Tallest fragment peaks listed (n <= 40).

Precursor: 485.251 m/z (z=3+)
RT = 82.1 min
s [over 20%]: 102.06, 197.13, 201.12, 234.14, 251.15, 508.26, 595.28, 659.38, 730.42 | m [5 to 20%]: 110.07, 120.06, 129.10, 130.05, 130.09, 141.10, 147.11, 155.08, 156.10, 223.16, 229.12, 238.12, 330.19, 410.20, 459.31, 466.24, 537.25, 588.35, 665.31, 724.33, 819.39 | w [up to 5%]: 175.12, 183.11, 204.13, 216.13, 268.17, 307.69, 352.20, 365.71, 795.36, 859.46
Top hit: HLTNEEAAE(+57.02)VRK
ID confidence: tentative
Precursor neutral mass: 1452.731 Da
Peaks accounted for:
immonium E	102.06
immonium H	110.07
y1-H2O	129.10
y1-NH3	130.09
y1	147.11
a2	223.16
b2	251.15
y5++	330.19
b3	352.20
y6++	365.71
b4	466.24
y4	588.35
b5	595.28
y5	659.38
b6	724.33
y6	730.42
b7	795.36
y7	859.46

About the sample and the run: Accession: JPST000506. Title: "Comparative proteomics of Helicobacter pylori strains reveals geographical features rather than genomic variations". Sample conditions: organism: Helicobacter pylori. Digest: trypsin.